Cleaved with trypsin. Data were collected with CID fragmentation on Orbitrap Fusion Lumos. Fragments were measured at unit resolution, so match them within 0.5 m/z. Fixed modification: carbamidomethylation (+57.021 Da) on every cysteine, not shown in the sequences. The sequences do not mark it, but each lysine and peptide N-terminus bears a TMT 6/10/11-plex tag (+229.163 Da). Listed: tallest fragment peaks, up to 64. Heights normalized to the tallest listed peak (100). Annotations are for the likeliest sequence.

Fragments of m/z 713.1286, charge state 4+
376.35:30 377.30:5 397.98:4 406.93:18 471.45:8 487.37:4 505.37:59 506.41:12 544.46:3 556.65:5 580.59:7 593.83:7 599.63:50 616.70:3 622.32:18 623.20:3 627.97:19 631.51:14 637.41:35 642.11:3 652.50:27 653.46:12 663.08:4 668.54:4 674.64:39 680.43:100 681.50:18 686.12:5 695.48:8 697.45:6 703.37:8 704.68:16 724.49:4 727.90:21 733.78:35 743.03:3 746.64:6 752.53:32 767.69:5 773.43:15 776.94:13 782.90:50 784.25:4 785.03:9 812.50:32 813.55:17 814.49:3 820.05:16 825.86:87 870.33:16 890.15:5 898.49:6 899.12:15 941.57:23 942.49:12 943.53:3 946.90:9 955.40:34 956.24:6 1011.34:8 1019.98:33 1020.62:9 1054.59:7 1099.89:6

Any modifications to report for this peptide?
Negative.

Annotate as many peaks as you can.
376.35	y1 +K
505.37	y2 +E
652.50	y3 +F
812.50	y4 +C
406.93	y4^2
941.57	y5 +E
471.45	y5^2
1054.59	y6 +L
642.11	y9^2 +GNG
724.49	b2 +KH
663.08	b7^2
870.33	b11^2
898.49	b12^2 +G
955.40	b13^2 +L
637.41	b13^3
1019.98	b14^2 +E
680.43	b14^3
733.78	b15^3 +C
825.86	b17^3 +FE
487.37	y2-18
377.30	y1+i
506.41	y2+i
653.46	y3+i
813.55	y4+i
942.49	y5+i

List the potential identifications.
KHDIMIQENGNGLECFEK
Match probability: 0.99

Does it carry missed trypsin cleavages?
1 left uncut: after K1.